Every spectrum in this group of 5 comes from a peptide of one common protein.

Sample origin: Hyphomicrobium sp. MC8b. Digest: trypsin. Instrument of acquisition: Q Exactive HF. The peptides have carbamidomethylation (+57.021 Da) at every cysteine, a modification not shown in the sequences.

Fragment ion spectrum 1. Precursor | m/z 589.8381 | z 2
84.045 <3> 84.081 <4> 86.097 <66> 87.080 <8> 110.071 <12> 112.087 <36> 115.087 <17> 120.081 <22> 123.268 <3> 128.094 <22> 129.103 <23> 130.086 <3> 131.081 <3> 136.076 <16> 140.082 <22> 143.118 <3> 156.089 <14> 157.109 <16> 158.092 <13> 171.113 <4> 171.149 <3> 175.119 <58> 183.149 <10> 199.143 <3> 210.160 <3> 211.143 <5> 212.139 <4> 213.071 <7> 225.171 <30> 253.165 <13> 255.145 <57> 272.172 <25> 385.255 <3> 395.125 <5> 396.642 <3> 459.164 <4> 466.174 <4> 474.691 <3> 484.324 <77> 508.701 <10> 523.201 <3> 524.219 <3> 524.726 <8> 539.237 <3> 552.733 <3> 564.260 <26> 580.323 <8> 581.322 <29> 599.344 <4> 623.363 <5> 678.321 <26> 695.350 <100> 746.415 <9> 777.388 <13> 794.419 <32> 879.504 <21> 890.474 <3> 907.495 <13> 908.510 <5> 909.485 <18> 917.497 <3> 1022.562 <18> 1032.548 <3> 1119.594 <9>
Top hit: RLYFDVIPR
Assignment confidence: secure
Other possibilities: none in contention
Matched peaks:
| m/z | ion |
|---|---|
| 86.097 | immonium L/I |
| 112.087 | immonium R-17 |
| 120.081 | immonium F |
| 136.076 | immonium Y |
| 157.109 | y1-18 |
| 158.092 | y1-17 |
| 175.119 | y1 |
| 183.149 | int IP-28 |
| 211.143 | int IP |
| 253.165 | b2-17 |
| 255.145 | y2-17 |
| 272.172 | y2 |
| 385.255 | y3 |
| 484.324 | y4 |
| 580.323 | b4 |
| 581.322 | precursor-17^2 |
| 599.344 | y5 |
| 678.321 | b5-17 |
| 695.350 | b5 |
| 746.415 | y6 |
| 777.388 | b6-17 |
| 794.419 | b6 |
| 879.504 | a7 |
| 890.474 | b7-17 |
| 907.495 | b7 |
| 909.485 | y7 |
| 1022.562 | y8 |

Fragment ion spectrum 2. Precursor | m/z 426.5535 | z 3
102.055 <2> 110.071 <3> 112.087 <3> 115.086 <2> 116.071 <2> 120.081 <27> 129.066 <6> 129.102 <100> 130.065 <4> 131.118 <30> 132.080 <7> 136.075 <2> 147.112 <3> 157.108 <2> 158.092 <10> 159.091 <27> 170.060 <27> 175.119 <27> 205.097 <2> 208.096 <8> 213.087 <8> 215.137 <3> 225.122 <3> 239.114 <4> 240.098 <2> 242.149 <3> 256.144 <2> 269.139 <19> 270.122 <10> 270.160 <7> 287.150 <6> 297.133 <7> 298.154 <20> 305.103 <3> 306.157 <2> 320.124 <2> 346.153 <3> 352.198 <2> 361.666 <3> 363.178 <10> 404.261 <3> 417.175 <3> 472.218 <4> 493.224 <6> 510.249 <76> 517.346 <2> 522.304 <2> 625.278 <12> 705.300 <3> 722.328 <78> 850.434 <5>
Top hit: LQWKPDFGMR
Assignment confidence: secure
Other possibilities: none in contention
Matched peaks:
| m/z | ion |
|---|---|
| 112.087 | immonium R-17 |
| 120.081 | immonium F |
| 157.108 | y1-18 |
| 158.092 | y1-17 |
| 159.091 | immonium W |
| 175.119 | y1 |
| 205.097 | int FG |
| 213.087 | int PD |
| 225.122 | b2-17 |
| 242.149 | b2 |
| 306.157 | y2 |
| 320.124 | int DFG |
| 346.153 | y3-17 |
| 361.666 | y6^2 |
| 363.178 | y3 |
| 417.175 | int PDFG |
| 493.224 | y4-17 |
| 510.249 | y4 |
| 625.278 | y5 |
| 705.300 | y6-17 |
| 722.328 | y6 |
| 850.434 | y7 |

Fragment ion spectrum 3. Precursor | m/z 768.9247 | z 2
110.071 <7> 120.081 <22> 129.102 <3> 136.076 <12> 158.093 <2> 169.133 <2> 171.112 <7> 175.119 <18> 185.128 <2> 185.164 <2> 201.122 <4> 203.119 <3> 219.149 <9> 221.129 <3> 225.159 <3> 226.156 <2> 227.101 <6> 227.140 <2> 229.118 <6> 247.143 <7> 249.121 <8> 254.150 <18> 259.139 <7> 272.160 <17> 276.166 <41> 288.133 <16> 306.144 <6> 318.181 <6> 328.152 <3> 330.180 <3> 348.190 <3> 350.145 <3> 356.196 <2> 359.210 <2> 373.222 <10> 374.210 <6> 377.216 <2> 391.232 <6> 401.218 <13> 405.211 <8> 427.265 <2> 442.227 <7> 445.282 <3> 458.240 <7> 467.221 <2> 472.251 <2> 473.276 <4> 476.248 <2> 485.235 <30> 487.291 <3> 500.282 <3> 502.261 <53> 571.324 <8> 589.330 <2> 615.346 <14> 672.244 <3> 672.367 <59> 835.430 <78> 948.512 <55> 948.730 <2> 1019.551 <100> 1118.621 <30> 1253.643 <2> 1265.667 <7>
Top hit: LGTFVALYGIPETR
Assignment confidence: secure
Other possibilities: none in contention
Matched peaks:
| m/z | ion |
|---|---|
| 120.081 | immonium F |
| 136.076 | immonium Y |
| 158.093 | y1-17 |
| 171.112 | b2 |
| 175.119 | y1 |
| 185.128 | int AL |
| 219.149 | int FV-28 |
| 221.129 | int TF-28 |
| 227.101 | int PE |
| 247.143 | int FV |
| 249.121 | int TF |
| 254.150 | b3-18 |
| 259.139 | y2-17 |
| 272.160 | b3 |
| 276.166 | y2 |
| 288.133 | int GTF-18 |
| 306.144 | int GTF |
| 318.181 | int FVA |
| 328.152 | int PET |
| 330.180 | int TFV-18 |
| 348.190 | int TFV |
| 401.218 | b4-18 |
| 405.211 | y3 |
| 485.235 | y4-17 |
| 500.282 | b5-18 |
| 502.261 | y4 |
| 571.324 | b6-18 |
| 589.330 | b6 |
| 615.346 | y5 |
| 672.367 | y6 |
| 835.430 | y7 |
| 948.512 | y8 |
| 1019.551 | y9 |
| 1118.621 | y10 |

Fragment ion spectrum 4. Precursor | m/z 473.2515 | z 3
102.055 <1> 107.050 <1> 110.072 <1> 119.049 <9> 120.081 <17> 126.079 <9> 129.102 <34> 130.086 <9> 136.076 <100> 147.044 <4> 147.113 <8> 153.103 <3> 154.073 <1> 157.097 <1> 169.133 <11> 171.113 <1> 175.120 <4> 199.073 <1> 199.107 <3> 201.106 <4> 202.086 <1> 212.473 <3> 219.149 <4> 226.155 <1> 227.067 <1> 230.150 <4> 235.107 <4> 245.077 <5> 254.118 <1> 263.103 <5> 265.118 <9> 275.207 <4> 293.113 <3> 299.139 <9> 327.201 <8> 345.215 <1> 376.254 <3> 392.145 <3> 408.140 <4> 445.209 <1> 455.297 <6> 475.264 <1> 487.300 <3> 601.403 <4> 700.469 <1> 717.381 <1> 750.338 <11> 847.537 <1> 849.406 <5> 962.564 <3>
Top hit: YYEDFVKPTKK
Assignment confidence: secure
Other possibilities: none in contention
Matched peaks:
| m/z | ion |
|---|---|
| 102.055 | immonium E |
| 120.081 | immonium F |
| 129.102 | y1-18 |
| 130.086 | y1-17 |
| 136.076 | immonium Y |
| 147.113 | y1 |
| 171.113 | int PT-28 |
| 199.107 | int PT |
| 226.155 | int KP |
| 227.067 | int ED-18 |
| 230.150 | int TK |
| 235.107 | int DF-28 |
| 245.077 | int ED |
| 263.103 | int DF |
| 265.118 | int YE-28 |
| 275.207 | y2 |
| 293.113 | int YE |
| 299.139 | a2 |
| 327.201 | int KPT |
| 376.254 | y3 |
| 392.145 | int EDF |
| 408.140 | int YED |
| 455.297 | y4-18 |
| 601.403 | y5 |
| 700.469 | y6 |
| 847.537 | y7 |
| 962.564 | y8 |

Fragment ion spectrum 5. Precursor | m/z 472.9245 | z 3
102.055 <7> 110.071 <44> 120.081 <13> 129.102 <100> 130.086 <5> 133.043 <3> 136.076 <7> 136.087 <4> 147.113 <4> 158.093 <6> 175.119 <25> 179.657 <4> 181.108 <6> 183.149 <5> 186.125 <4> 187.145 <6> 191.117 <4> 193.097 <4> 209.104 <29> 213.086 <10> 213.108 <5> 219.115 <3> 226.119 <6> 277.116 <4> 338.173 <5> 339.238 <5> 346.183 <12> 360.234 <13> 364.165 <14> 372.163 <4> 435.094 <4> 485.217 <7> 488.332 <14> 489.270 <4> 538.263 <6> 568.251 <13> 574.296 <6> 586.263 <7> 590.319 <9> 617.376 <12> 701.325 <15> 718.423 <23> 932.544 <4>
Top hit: HAFETLTEGKRK
Assignment confidence: secure
Other possibilities: none in contention
Matched peaks:
| m/z | ion |
|---|---|
| 102.055 | immonium E |
| 110.071 | immonium H |
| 120.081 | immonium F |
| 129.102 | y1-18 |
| 130.086 | y1-17 |
| 147.113 | y1 |
| 181.108 | a2 |
| 209.104 | b2 |
| 485.217 | b4 |
| 488.332 | y4 |
| 568.251 | b5-18 |
| 586.263 | b5 |
| 617.376 | y5 |
| 718.423 | y6 |
| 932.544 | y8 |

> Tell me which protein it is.
Lysine--tRNA ligase (lysS, A0A1I7MXR0, Hyphomicrobium facile).

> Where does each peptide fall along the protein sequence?
HAFETLTEGKRK (71-82), LQWKPDFGMR (242-251), RLYFDVIPR (336-344), YYEDFVKPTKK (433-443), LGTFVALYGIPETR (523-536).

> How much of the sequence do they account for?
Residues covered: 56; residues in the protein: 550; coverage: 10%.